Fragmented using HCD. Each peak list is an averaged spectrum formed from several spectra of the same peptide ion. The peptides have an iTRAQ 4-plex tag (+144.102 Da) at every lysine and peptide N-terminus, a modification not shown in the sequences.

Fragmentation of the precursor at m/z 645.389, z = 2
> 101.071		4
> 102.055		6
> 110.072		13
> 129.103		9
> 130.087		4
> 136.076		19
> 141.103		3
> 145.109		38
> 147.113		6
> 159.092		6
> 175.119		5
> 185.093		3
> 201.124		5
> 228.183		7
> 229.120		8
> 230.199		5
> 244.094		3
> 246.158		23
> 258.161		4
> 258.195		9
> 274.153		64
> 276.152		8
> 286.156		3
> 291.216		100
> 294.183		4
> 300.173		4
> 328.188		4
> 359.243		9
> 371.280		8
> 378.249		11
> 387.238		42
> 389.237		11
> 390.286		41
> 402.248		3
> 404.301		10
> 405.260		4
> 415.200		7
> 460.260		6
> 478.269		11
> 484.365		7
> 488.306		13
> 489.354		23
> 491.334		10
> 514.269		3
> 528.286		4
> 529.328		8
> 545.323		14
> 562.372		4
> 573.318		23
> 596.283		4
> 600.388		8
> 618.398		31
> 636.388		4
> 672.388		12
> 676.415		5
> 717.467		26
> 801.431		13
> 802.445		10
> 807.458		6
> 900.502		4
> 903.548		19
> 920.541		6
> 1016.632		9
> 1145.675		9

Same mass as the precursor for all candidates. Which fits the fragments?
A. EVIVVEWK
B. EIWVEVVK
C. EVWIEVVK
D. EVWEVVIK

Option B.

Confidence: firm
Explained peaks:
imm E 102.055
tag ion 145.109
imm W 159.092
int. VE-CO 201.124
int. VE 229.120
a1 246.158
int. WV-CO 258.161
b1 274.153
int. WV 286.156
y1 291.216
int. IW 300.173
int. VEV 328.188
b2 387.238
y2 390.286
int. WVE 415.200
y3 489.354
int. WVEV 514.269
int. IWVE 528.286
a3 545.323
b3 573.318
y4-H2O 600.388
y4 618.398
p-H2O 2+ 636.388
b4 672.388
y5 717.467
b5 801.431
b5 M+1 802.445
b6 900.502
y6 903.548
y7 1016.632